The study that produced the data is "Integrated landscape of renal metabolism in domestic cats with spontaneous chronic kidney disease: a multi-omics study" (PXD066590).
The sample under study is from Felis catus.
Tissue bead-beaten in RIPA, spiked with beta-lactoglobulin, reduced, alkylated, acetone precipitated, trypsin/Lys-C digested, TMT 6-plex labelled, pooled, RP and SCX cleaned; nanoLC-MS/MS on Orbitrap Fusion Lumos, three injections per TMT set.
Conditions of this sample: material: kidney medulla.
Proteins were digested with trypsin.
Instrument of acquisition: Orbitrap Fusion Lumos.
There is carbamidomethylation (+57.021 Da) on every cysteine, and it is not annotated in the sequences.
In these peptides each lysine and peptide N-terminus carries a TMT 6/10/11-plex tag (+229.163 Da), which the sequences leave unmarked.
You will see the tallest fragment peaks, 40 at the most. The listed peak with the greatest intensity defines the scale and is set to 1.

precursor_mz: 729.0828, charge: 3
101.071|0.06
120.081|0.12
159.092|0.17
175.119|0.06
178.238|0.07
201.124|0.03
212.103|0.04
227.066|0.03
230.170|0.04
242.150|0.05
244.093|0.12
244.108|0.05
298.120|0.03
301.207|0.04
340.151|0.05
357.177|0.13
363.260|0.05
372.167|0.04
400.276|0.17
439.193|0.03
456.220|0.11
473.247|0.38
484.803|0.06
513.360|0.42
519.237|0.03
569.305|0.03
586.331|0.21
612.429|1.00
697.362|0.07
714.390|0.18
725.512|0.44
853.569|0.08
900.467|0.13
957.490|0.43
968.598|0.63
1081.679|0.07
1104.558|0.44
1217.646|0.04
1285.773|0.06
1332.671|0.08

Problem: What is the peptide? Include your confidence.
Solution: AVIVIQDIFGWQLPNSR
Probability: 0.99

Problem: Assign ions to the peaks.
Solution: [(175.12, "y1"), (473.25, "y4"), (586.33, "y5"), (714.39, "y6"), (900.47, "y7"), (957.49, "y8"), (1104.56, "y9"), (1217.65, "y10"), (1332.67, "y11"), (301.21, "b1"), (400.28, "b2"), (513.36, "b3"), (612.43, "b4"), (725.51, "b5"), (853.57, "b6"), (968.60, "b7"), (1081.68, "b8"), (1285.77, "b10"), (456.22, "y4-NH3"), (569.31, "y5-NH3"), (697.36, "y6-NH3"), (212.10, "internal PN"), (242.15, "internal IQ"), (244.09, "internal QD"), (244.11, "internal GW"), (357.18, "internal IQD"), (372.17, "internal GWQ"), (519.24, "internal FGWQ"), (101.07, "imm Q"), (120.08, "imm F"), (159.09, "imm W"), (230.17, "whole tag")]

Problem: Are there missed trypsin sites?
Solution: None were missed.

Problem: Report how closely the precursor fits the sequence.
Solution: Since the calculated m/z is 729.0825, the error works out to +0.3 ppm.

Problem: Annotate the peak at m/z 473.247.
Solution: For m/z 473.247, the assignment is y4: the last 4 residues (PNSR), charge 1+.

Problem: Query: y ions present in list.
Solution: y1, y4, y5, y6, y7, y8, y9, y10 and y11.